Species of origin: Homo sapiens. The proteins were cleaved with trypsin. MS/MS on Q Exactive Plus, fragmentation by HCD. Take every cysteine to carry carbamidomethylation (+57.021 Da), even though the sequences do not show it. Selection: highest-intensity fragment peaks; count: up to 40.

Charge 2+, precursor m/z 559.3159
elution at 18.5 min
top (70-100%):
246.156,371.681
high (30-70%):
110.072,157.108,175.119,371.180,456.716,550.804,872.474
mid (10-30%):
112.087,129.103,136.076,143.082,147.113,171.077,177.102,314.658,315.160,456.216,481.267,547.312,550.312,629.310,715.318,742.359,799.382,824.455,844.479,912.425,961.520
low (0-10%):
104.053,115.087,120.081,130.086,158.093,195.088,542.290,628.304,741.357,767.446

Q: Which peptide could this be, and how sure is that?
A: RHGPVPVEAR (0.99)

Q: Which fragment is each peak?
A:
y2 246.156
b8 872.474
parent-NH3 2+ 550.804
y1 175.119
immonium H 110.072
y1-H2O 157.108
y9 961.520
y8 824.455
y9 2+ 481.267
b5 547.312
immonium R-NH3 112.087
parent-H2O 2+ 550.312
a8 844.479
y1-NH3 158.093
y7 767.446
int HG 195.088

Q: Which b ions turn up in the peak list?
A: b5 and b8.

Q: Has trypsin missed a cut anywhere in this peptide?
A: Missed after R1; count 1.